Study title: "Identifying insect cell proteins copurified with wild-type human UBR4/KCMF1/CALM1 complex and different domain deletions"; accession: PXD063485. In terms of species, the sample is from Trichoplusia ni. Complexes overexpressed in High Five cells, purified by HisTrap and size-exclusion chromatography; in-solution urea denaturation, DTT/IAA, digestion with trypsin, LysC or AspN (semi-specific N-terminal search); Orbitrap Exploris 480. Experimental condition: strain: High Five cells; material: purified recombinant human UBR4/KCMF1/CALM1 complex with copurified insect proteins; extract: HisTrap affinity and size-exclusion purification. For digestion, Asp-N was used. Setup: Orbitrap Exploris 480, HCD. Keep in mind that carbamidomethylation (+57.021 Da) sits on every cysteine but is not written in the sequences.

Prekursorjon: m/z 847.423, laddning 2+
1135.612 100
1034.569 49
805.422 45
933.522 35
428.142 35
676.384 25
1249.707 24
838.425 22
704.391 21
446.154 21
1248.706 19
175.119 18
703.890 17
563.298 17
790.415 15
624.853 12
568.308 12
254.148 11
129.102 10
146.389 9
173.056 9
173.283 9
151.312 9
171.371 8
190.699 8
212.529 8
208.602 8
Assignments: 175.12 = y1; 563.30 = y5; 676.38 = y6; 805.42 = y7; 933.52 = y8; 1034.57 = y9; 1135.61 = y10; 568.31 = y10(2+); 1248.71 = y11; 624.85 = y11(2+); 703.89 = y13(2+); 173.06 = b2; 446.15 = b5; 428.14 = b5-18; 838.43 = prec-18(2+); 704.39 = y13(2+) 13C; 1249.71 = y11 13C
ID: DGDGTITTKELGTVMR 99%
Monoisotopic mass: 1692.8352 Da; Explained intensity: 84%; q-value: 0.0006; Organism: Trichoplusia ni; Residues whose order the peaks leave open: D1-G2, G4-T5, G12-M15